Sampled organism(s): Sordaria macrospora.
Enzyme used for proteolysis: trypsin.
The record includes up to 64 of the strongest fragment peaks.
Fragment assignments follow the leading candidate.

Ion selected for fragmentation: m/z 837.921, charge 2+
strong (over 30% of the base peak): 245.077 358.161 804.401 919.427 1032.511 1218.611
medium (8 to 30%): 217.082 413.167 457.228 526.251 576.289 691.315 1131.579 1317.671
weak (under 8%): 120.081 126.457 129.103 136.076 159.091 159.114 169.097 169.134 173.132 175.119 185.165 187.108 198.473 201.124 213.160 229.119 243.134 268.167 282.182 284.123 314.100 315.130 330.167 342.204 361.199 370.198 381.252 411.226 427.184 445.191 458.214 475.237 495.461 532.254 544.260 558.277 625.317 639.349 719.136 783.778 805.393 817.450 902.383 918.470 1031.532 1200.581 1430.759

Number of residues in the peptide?
It contains 14 residues.

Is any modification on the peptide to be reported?
No, there is none to report.

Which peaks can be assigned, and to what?
175.119	y(1)+ +R
361.199	y(2)+ +W
475.237	y(3)+ +N
576.289	y(4)+ +T
691.315	y(5)+ +D
804.401	y(6)+ +I
919.427	y(7)+ +D
1032.511	y(8)+ +L
1131.579	y(9)+ +V
1218.611	y(10)+ +S
1317.671	y(11)+ +V
1430.759	y(12)+ +L
245.077	b(2)+ +DE
358.161	b(3)+ +L
457.228	b(4)+ +V
544.260	b(5)+ +S
458.214	y(3)-NH3+
558.277	y(4)-H2O+
526.251	b(5)-H2O+
625.317	b(6)-H2O+
217.082	a(2)+
330.167	a(3)+
159.114	internal VS-CO
169.097	internal VS-H2O
185.165	internal LV-CO
187.108	internal VS
201.124	internal LD-CO
213.160	internal LV
229.119	internal LD
243.134	internal EL
342.204	internal ELV
445.191	internal DIDT
159.091	immonium W

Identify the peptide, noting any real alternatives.
DELVSVLDIDTNWR, 0.99

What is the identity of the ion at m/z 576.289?
The peak at m/z 576.289 is the ion y(4)+, which here means the last 4 residues (TNWR), charge 1+.

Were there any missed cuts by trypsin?
Missed sites: 0.

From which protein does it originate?
ABC transporter domain-containing protein (SMACR_04489, A0A8S8ZZH6), residues 119 to 132.